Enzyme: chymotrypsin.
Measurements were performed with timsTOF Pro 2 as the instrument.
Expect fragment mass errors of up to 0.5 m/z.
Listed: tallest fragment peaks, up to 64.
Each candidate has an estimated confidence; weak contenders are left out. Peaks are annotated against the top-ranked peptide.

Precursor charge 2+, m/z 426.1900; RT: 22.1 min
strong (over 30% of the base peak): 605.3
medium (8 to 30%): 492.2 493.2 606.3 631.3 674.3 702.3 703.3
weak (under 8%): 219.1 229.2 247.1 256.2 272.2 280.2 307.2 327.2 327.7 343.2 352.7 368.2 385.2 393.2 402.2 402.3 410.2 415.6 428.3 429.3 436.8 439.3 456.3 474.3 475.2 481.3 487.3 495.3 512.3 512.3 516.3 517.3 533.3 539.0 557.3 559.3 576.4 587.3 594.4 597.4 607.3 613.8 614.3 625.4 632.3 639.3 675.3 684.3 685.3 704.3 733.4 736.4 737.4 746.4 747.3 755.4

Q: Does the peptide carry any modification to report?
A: No modification to report.

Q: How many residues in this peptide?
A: It has 7 residues.

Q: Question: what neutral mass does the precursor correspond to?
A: 850.365 Da. Working: subtract the proton mass 1.00728 from the m/z, then multiply by 2.

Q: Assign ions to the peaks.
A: {"y4": 492.2, "y5": 605.3, "y6": 736.4, "b4": 516.3, "b5": 631.3, "b6": 702.3, "y4-H2O": 474.3, "y5-H2O": 587.3, "b2-H2O": 229.2, "b6-H2O": 684.3, "a2": 219.1, "a6": 674.3, "y4 13C": 493.2, "b4 13C": 517.3, "y5 13C": 606.3, "b5 13C": 632.3, "y6 13C": 737.4}

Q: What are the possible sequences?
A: {"DMLRDAM": 0.99}

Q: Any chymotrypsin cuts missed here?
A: The missed-cleavage count is 1, with no cut after L3.